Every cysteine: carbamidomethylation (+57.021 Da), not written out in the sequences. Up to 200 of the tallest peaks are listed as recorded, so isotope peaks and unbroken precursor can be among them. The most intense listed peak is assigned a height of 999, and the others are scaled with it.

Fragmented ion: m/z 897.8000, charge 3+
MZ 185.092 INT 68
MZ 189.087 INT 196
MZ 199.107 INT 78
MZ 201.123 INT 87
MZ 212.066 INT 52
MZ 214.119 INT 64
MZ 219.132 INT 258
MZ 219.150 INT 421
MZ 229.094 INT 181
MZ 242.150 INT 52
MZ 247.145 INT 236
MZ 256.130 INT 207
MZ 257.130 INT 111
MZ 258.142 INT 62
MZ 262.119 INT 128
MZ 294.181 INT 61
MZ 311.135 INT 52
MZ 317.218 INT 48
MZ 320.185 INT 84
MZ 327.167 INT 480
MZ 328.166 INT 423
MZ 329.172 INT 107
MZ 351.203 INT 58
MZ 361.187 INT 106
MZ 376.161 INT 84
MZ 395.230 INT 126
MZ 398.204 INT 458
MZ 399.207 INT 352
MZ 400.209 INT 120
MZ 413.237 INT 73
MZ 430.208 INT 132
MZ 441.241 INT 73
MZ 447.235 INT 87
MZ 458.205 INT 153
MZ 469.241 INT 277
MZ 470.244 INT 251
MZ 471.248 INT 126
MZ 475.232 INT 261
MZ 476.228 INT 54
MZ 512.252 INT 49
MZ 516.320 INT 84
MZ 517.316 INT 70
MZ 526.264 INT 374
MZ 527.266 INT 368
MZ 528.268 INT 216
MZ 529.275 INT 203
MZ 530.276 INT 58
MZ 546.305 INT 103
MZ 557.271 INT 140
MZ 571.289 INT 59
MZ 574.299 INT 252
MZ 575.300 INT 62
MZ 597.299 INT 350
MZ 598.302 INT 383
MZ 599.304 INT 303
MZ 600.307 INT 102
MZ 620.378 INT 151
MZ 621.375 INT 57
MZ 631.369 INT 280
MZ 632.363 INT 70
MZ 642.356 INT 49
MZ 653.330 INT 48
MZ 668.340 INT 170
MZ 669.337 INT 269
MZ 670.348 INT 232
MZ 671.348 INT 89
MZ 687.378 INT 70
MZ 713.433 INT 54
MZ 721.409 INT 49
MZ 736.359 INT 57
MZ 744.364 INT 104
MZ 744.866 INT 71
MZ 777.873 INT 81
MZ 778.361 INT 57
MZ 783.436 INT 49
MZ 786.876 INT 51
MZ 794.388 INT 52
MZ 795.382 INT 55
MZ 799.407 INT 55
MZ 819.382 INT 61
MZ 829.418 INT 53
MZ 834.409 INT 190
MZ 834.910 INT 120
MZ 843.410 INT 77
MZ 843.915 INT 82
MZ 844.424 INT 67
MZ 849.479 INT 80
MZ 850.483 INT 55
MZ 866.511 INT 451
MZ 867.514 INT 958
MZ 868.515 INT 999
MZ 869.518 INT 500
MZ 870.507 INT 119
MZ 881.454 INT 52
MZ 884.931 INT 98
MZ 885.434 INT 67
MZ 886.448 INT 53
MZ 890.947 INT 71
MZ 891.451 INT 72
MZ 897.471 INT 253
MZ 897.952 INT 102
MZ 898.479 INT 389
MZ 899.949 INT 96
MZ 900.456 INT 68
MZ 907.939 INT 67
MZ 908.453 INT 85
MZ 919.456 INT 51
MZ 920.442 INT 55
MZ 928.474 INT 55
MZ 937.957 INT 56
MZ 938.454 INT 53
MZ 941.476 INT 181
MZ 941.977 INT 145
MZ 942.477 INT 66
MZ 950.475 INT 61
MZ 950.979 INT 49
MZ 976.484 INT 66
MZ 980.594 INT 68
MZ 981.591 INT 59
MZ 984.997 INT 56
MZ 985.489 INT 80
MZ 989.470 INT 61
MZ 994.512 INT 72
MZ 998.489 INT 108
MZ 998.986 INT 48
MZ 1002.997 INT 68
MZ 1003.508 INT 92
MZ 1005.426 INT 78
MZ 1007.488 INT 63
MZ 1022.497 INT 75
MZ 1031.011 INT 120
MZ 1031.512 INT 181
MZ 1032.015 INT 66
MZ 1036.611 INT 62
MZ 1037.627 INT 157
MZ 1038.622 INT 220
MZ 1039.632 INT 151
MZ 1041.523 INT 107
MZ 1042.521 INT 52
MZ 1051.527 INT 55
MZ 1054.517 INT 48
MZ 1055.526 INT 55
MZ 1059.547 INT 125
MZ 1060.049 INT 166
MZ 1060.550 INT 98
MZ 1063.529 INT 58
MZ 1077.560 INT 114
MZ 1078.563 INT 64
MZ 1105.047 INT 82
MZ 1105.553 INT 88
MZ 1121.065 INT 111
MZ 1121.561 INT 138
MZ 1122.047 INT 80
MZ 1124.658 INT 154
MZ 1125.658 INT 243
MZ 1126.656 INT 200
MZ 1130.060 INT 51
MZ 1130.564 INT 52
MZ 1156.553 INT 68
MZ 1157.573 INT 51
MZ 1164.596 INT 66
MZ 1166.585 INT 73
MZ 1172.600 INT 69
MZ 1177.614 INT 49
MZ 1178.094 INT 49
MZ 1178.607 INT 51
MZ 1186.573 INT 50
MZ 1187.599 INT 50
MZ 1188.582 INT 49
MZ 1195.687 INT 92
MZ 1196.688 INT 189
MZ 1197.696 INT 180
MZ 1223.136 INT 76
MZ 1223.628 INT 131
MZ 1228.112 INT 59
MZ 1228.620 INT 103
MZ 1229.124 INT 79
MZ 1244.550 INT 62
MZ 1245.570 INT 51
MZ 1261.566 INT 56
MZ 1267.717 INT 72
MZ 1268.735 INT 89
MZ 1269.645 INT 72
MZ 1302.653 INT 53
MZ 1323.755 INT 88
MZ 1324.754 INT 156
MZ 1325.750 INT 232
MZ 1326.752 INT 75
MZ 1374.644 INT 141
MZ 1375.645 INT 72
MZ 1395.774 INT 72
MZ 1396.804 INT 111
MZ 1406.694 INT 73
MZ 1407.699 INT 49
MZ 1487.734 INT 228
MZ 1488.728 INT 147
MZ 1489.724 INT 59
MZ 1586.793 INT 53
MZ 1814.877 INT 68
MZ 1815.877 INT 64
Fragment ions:
- a2, 219.150
- y6, 631.369
- b4, 475.232
- y2, 219.132
- b5, 574.299
- b2, 247.145
- b18++ iso1, 1031.512
- y19++ iso1, 1060.049
- b4-NH3, 458.205
- b5-NH3, 557.271
- b20-H2O++ iso1, 1121.561
- y22++ iso1, 1223.628
- y19++, 1059.547
- b18++, 1031.011
- b20-H2O++, 1121.065
- y10, 1041.523
- b3, 361.187
- b22-NH3++, 1228.620
- a5, 546.305
- y19++ iso2, 1060.550
- y2-H2O, 201.123
- a4, 447.235
- y3, 320.185
- internal FNN, 376.161
- b22-NH3++ iso1, 1229.124
- y22++, 1223.136
- b18-NH3++, 1022.497
- y13, 1406.694
- y12, 1269.645
- b6, 687.378
- y11, 1156.553
- y18++, 1002.997
- b18++ iso2, 1032.015
- b5 iso1, 575.300
- b22-H2O++, 1228.112
- y17-NH3++, 937.957
- y17-NH3++ iso1, 938.454
- y10 iso1, 1042.521
- b20++ iso1, 1130.564
- y21-NH3++, 1157.573
- b20++, 1130.060
- y10-H2O++, 512.252
- b21-NH3++, 1178.094
- b7-NH3, 783.436
- y13 iso1, 1407.699
- b21-H2O++, 1177.614
Top hit: VFNNVLLQQTQHLDSHGEPTITSL
Confidence in the match: firm
Modifications: none
Elemental formula: C118H187N33O39
Theoretical neutral mass: 2690.3664 Da
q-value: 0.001
From protein: Nck-associated protein 1 (NCKAP1, Q9Y2A7)
Protein positions: 764-787
Species: Homo sapiens
Precursor neutral mass: 2690.378 Da

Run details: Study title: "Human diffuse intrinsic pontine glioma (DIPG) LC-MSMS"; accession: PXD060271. Source species: Homo sapiens. Sample conditions: material: cells; extract: anti-Flag immunoprecipitation. Proteolysis: trypsin. Instrument and fragmentation method: Q Exactive HF, HCD.